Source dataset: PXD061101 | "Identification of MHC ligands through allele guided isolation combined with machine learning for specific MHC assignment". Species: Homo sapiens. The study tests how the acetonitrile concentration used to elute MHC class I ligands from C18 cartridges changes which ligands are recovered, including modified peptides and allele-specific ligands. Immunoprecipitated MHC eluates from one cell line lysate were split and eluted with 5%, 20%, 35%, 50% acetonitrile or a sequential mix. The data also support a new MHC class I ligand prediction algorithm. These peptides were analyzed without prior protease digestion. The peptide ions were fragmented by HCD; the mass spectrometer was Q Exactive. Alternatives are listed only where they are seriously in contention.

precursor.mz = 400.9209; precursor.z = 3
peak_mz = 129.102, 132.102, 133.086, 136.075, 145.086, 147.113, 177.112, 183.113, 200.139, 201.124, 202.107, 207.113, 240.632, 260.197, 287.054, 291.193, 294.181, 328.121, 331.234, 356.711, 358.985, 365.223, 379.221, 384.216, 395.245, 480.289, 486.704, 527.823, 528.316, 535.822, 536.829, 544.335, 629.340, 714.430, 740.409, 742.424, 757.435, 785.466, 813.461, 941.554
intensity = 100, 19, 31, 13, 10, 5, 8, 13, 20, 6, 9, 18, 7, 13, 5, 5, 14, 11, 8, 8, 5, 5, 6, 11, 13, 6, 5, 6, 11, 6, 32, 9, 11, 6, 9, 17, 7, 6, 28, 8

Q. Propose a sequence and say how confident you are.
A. KPRDLFIAKL (confidence 0.99)

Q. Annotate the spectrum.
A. {"132.102": "y1", "240.632": "b4-NH3++", "260.197": "y2", "331.234": "y3", "379.221": "b6++", "395.245": "prec-NH3+++", "527.823": "y9-H2O++", "528.316": "y9-NH3++", "536.829": "y9++", "629.340": "internal-PRDLF", "740.409": "b6-NH3", "742.424": "internal-PRDLFI", "757.435": "b6", "941.554": "b8"}

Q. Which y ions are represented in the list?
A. y1, y2, y3 and y9.

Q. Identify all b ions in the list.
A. b6 and b8.

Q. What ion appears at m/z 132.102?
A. That's y1 at m/z 132.102, in other words the last residue (L), charge 1+.